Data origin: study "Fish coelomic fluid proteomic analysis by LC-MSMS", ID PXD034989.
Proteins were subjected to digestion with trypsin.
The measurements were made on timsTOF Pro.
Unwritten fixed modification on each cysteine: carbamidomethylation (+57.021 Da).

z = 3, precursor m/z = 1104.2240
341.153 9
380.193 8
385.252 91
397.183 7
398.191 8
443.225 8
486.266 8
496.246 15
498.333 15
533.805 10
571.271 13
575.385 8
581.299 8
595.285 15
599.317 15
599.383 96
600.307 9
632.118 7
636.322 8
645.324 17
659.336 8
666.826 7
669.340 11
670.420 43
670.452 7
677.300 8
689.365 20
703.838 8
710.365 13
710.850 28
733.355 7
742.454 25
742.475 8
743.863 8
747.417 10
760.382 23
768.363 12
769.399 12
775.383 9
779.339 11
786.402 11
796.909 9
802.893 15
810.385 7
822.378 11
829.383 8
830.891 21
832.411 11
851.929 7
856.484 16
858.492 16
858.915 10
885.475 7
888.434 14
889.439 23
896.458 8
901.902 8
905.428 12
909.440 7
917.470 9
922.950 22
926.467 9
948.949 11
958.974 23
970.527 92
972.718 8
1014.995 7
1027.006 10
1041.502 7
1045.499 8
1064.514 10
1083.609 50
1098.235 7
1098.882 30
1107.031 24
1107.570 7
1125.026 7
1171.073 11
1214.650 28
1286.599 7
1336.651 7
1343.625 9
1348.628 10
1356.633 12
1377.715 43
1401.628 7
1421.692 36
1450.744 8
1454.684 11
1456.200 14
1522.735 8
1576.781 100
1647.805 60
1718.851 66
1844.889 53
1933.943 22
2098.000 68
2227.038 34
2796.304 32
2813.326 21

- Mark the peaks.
  385.252 y3 | 498.333 y4 | 533.805 y10-NH3^2+ | 599.317 y11-NH3^2+ | 599.383 y5 | 636.322 b11-H2O^2+ | 645.324 b11^2+ | 670.420 y6 | 689.365 y12^2+ | 710.850 b12^2+ | 760.382 b13^2+ | 796.909 y15^2+ | 832.411 y16^2+ | 856.484 y8 | 888.434 b17^2+ | 896.458 y18^2+ | 922.950 b18-H2O^2+ | 958.974 b19-NH3^2+ | 970.527 y9 | 1083.609 y10 | 1098.235 parent-H2O^3+ | 1171.073 b22^2+ | 1214.650 y11 | 1356.633 b26^2+ | 1377.715 y12 | 1454.684 b28-H2O^2+ | 1576.781 b14 | 1647.805 b15 | 1718.851 b16 | 1844.889 b18-H2O | 1933.943 b19 | 2796.304 b27-NH3 | 2813.326 b27

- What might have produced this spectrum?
  ALQLDFYHTSLMVGAAGSAYMINDAATILPR
Match confidence: confident, 99%

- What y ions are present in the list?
  y3, y4, y5, y6, y8, y9, y10, y11, y12, y15, y16 and y18.

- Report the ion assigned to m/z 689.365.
  Ion: y12^2+. m/z: 689.365. Corresponds to the last 12 residues (YMINDAATILPR), charge 2+.